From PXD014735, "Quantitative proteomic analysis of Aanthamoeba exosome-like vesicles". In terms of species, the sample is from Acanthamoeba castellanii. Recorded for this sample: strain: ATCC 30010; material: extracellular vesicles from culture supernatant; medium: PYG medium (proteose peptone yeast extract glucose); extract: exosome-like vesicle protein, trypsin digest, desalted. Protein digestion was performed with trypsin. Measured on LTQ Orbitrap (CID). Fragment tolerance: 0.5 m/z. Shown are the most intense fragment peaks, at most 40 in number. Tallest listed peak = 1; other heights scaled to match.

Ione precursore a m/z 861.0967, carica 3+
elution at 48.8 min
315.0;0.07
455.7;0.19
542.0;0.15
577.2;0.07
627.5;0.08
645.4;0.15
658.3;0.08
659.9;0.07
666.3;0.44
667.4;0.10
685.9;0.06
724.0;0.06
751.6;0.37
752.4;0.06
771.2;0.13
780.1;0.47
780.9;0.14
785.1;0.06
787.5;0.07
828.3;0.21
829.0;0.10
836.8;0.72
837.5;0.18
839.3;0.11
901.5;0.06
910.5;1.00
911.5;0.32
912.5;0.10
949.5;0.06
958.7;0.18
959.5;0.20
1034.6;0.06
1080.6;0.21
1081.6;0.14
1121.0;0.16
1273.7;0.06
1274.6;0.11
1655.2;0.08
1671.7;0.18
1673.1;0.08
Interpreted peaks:
| m/z | ion |
|---|---|
| 666.3 | y6 |
| 910.5 | y8 +PM[Oxidation] |
| 455.7 | y8(2+) |
| 1080.6 | y10 +GL |
| 627.5 | b5 |
| 839.3 | b7 +VL |
| 542.0 | b9(2+) +NE |
| 577.2 | b10(2+) +A |
| 751.6 | b13(2+) +YNA |
| 780.1 | b14(2+) +G |
| 1671.7 | b15 +L |
| 836.8 | b15(2+) |
| 958.7 | b17(2+) +PM[Oxidation] |
| 1121.0 | b20(2+) +PVQ |
| 828.3 | b15-NH3(2+) |
| 949.5 | b17-H2O(2+) |
| 667.4 | y6+i |
| 911.5 | y8+i |
| 1081.6 | y10+i |
Possible sequences:
1) RLEVEVLNEAYNAGLPM[Oxidation]PVQHAD, very likely
Modified residues: oxidation on M17
Formula: C112H177N31O37S
Share of listed intensity explained: 72%
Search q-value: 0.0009
Source protein: Chorismate mutase subfamily protein (ACA1_187750, L8GTD0)
Protein positions: 175-197
Species: Acanthamoeba castellanii
Measured neutral mass: 2580.268 Da
Order not shown by the fragments: R1-E5, V6-L7, N8-E9, Y11-A13, P16-M17, P18-Q20, H21-D23